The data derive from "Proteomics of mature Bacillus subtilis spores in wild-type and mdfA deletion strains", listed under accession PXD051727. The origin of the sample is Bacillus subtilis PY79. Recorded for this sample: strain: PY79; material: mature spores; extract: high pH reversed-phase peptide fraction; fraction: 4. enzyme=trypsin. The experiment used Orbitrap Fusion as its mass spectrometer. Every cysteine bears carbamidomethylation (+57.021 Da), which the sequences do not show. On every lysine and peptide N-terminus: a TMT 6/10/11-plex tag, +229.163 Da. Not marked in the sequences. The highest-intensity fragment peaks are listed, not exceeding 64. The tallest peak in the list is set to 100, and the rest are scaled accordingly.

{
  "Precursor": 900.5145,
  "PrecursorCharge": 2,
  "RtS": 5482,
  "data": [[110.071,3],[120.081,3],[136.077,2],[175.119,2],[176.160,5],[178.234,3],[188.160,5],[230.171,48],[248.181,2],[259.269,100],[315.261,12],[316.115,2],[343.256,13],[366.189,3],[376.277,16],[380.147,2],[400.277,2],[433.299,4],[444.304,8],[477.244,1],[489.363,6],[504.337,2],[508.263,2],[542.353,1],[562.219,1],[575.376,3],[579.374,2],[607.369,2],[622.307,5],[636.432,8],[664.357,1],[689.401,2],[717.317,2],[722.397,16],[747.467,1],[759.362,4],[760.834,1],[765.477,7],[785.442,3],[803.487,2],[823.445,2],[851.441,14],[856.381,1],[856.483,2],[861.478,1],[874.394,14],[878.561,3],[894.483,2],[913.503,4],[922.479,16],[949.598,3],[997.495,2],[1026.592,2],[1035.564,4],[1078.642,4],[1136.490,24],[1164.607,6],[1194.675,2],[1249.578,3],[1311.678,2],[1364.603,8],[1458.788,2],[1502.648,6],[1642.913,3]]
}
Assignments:
376.277 → y1
489.363 → y2
636.432 → y3
765.477 → y4
878.561 → y5
949.598 → y6
1078.642 → y7
343.256 → b1
444.304 → b2
607.369 → b3
722.397 → b4
851.441 → b5
922.479 → b6
1035.564 → b7
1164.607 → b8
1311.678 → b9
747.467 → y4-H2O
315.261 → a1
579.374 → a3
823.445 → a5
894.483 → a6
316.115 → int(DEA)
380.147 → int(TYD)
120.081 → imm. F
136.077 → imm. Y
230.171 → whole tag
Putative peptide: ITYDEAIEFLK (secure)
Modified residues: only the fixed ones
Calculated mass: 1799.0122 Da
Precursor error: +1.2 ppm
Matched intensity: 47%
Bonds covered: 10 of 10
Protein match: Asparagine--tRNA ligase (asnS, P39772)
Taxon: Bacillus subtilis
Measured neutral mass: 1799.014 Da
Residues whose order the peaks leave open: none